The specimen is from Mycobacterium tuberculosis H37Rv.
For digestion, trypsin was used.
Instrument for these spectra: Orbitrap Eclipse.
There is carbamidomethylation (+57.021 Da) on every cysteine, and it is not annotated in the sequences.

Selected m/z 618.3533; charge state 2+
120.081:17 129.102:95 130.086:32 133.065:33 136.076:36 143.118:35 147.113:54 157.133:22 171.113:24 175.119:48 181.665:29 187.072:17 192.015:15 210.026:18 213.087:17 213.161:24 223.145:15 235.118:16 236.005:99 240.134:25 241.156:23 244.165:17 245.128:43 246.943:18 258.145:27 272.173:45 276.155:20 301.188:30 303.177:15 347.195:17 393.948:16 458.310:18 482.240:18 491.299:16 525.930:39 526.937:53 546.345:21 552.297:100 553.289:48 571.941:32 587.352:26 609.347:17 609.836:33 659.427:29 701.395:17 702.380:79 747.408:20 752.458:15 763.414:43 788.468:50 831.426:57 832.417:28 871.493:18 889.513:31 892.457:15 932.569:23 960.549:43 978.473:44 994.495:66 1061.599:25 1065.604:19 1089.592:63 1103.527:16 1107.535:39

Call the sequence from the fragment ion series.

Precursor record: m/z 618.3533 | charge 2+ | neutral mass 1234.692 Da.

Beginning at water plus a proton (19.018), read the y ions from the C-terminus:
y1 147.113: +128.095 = K
y2 276.155: +129.042 = E
y3 347.195: +71.040 = A
What is left from the last y ion to MH+: 888.50 = an unassigned stretch

The b ions, taken from the N-terminus, build up from a proton (1.007):
b? 546.345: +545.338 = an unassigned stretch
b? 659.427: +113.082 = L/I
b? 788.468: +129.041 = E
b? 889.513: +101.045 = T
b? 960.549: +71.036 = A
b? 1089.592: +129.043 = E
From: last b ion; to: whole peptide (MH+ - H2O); difference: 128.10 = K

Partial sequence: [gap 545.338]LETAEK. L = Leu or Ile.

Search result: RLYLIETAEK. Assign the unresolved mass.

The gap of 545.338 is RLYL, calculated 545.333.
Whole peptide: calculated 1234.692 Da, measured 1234.692.

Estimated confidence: secure
Assignments:
| m/z | ion |
|---|---|
| 129.102 | y1-H2O |
| 1089.592 | b9 |
| 147.113 | y1 |
| 788.468 | b6 |
| 960.549 | b8 |
| 136.076 | Y immonium |
| 609.836 | precursor-NH3++ |
| 130.086 | y1-NH3 |
| 889.513 | b7 |
| 659.427 | b5 |
| 258.145 | y2-H2O |
| 1061.599 | y9-H2O |
| 546.345 | b4 |
| 276.155 | y2 |
| 871.493 | b7-H2O |
| 609.347 | precursor-H2O++ |
| 347.195 | y3 |